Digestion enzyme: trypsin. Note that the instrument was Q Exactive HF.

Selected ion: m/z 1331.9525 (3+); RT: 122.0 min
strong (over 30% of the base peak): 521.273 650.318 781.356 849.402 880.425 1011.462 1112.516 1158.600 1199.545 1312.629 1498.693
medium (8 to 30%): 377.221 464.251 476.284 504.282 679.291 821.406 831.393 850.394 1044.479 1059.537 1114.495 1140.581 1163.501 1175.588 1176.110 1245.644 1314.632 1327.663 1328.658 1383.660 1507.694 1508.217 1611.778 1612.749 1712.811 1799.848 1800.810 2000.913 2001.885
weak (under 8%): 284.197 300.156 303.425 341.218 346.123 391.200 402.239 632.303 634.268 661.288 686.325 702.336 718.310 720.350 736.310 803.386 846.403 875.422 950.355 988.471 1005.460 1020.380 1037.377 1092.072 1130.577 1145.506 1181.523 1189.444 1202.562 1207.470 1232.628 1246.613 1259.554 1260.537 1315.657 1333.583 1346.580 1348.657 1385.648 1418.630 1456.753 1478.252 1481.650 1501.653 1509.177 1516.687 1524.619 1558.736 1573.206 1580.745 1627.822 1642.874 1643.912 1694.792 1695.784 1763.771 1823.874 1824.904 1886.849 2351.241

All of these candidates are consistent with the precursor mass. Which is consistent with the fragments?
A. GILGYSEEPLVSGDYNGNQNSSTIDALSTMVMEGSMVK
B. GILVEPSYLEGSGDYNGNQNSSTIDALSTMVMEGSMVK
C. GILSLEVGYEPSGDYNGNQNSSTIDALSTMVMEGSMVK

The answer is A, GILGYSEEPLVSGDYNGNQNSSTIDALSTMVMEGSMVK. b and y ion matches: 29 for A, 23 for B and 23 for C.

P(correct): 0.99
Ions assigned: 1199.545 [y11], 1498.693 [y14], 1158.600 [b11], 781.356 [y7], 1312.629 [y12], 880.425 [y8], 521.273 [y5], 1112.516 [y10], 849.402 [b8], 1011.462 [y9], 650.318 [y6], 1383.660 [y13], 1611.778 [y15], 831.393 [b8-18], 1059.537 [b10], 1799.848 [y17], 1245.644 [b12], 1712.811 [y16], 821.406 [a8], 476.284 [a5], 1140.581 [b11-18], 464.251 [y4], 377.221 [y3], 504.282 [b5], 2000.913 [y19], 720.350 [b7], 1573.206 [y30^2], 1695.784 [y16-17], 1418.630 [y27^2], 1694.792 [b16], 1481.650 [y14-17], 702.336 [b7-18], 341.218 [b4], 1181.523 [y11-18], 1346.580 [y25^2], 284.197 [b3], 1580.745 [b15], 300.156 [internal IDA], 346.123 [internal SEE], 632.303 [y6-18]